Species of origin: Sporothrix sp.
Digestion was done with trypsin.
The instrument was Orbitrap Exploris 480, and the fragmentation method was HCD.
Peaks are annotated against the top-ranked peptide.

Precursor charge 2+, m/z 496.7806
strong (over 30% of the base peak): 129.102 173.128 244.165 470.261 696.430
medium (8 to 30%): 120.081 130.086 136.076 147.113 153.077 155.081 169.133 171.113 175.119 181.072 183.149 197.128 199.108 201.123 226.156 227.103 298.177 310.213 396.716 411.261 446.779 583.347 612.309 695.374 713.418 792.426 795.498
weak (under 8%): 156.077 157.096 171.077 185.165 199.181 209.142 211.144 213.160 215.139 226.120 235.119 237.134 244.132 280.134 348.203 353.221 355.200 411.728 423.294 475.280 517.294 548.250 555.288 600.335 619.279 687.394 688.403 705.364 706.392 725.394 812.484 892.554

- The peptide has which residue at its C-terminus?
  The residue is lysine (K).

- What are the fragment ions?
  y_1 = 147.113; y_2 = 244.165; y_6 = 600.335; y_7 = 713.418; y_8 = 812.484; b_1 = 181.072; y_1-H2O = 129.102; y_1-NH3 = 130.086; y_2-H2O = 226.156; y_4-NH3 = 411.261; a_1 = 153.077

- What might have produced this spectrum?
  [+43.0058]-HVLGDALPK - strong

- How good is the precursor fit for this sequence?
  Theoretical m/z 496.7798; mass error +1.6 ppm.